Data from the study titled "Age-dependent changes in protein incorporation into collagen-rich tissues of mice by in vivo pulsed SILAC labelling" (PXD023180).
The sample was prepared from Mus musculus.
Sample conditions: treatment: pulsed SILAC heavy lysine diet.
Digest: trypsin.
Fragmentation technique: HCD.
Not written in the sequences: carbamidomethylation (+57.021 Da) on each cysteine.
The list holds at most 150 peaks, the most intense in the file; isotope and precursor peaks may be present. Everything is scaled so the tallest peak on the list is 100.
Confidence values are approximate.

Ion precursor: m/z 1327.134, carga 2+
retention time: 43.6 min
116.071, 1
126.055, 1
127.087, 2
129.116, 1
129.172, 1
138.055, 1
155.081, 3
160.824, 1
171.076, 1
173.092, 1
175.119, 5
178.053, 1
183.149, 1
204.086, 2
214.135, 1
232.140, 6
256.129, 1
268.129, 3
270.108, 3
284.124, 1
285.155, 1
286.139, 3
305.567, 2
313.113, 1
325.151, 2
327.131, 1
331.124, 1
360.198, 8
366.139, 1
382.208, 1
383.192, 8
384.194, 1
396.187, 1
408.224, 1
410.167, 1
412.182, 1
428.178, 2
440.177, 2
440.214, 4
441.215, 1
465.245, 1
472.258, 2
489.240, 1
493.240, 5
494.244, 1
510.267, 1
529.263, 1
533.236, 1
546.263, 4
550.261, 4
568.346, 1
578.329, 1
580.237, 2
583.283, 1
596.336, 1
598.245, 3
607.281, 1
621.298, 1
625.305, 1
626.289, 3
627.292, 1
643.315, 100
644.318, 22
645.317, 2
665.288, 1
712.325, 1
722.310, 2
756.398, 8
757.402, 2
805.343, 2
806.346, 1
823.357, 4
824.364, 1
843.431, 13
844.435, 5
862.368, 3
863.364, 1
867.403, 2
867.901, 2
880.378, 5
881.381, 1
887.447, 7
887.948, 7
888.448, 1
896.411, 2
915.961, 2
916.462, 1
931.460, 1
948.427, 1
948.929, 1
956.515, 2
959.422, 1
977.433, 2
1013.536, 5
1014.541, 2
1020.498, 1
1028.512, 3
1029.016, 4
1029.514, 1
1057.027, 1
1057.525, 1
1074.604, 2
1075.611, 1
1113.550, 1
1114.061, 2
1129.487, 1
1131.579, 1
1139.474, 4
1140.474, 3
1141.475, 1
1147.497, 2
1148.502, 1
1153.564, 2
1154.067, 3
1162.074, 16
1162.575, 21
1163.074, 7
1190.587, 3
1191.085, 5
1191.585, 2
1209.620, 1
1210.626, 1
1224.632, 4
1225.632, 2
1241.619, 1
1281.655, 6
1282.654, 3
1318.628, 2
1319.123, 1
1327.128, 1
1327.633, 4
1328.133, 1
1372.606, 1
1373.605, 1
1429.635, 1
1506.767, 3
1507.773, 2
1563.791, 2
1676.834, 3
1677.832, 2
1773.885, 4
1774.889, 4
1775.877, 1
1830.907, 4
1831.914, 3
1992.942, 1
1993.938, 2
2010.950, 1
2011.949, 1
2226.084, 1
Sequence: GDTGPP[Oxidation]GPQGPP[Oxidation]GPQGPNGLSIPGEQGR (prob. 75%)
Fragment assignments:
127.087  int GP-CO
129.116  R immonium
155.081  int GP
171.076  int P[Oxidation]G
175.119  y1
232.140  y2
256.129  int TGP
268.129  int GPP[Oxidation]
284.124  int PGE
285.155  int NGL
313.113  b4-H2O
325.151  int GPP[Oxidation]G
331.124  b4
360.198  y3
382.208  int PNGL
396.187  int P[Oxidation]GPQ
410.167  b5-H2O
412.182  int PGEQ
428.178  b5
489.240  y4
493.240  int PP[Oxidation]GPQ
494.244  int PP[Oxidation]GPQ iso1
546.263  y5
550.261  int PP[Oxidation]GPQG
580.237  b7-H2O
598.245  b7
625.305  y6-H2O
626.289  y6-NH3
627.292  y6-NH3 iso1
643.315  y6
644.318  y6 iso1
645.317  y6 iso2
756.398  y7
757.402  y7 iso1
805.343  b9-H2O
806.346  b9-H2O iso1
823.357  b9
824.364  b9 iso1
843.431  y8
844.435  y8 iso1
862.368  b10-H2O
863.364  b10-H2O iso1
880.378  b10
881.381  b10 iso1
887.447  y18^2
887.948  y18^2 iso1
888.448  y18^2 iso2
915.961  y19^2
916.462  y19^2 iso1
956.515  y9
959.422  b11-H2O
977.433  b11
1013.536  y10
1014.541  y10 iso1
1028.512  y21^2
1029.016  y21^2 iso1
1029.514  y21^2 iso2
1057.027  y22^2
1057.525  y22^2 iso1
1113.550  y23^2
1114.061  y23^2 iso1
1129.487  b13-H2O
1147.497  b13
1148.502  b13 iso1
1153.564  y24-NH3^2
1154.067  y24-NH3^2 iso1
1162.074  y24^2
1162.575  y24^2 iso1
1163.074  y24^2 iso2
1190.587  y25^2
1191.085  y25^2 iso1
1191.585  y25^2 iso2
1224.632  y12
1225.632  y12 iso1
1281.655  y13
1282.654  y13 iso1
1318.628  precursor-NH3^2
1319.123  precursor-NH3^2 iso1
1327.128  precursor^2
1327.633  precursor^2 iso1
1328.133  precursor^2 iso2
1372.606  b15
1373.605  b15 iso1
1429.635  b16
1506.767  y15
1507.773  y15 iso1
1563.791  y16
1676.834  y17
1677.832  y17 iso1
1773.885  y18
1774.889  y18 iso1
1775.877  y18 iso2
1830.907  y19
1831.914  y19 iso1
1992.942  b22-H2O
1993.938  b22-NH3
2010.950  b22
2011.949  b22 iso1
2226.084  y23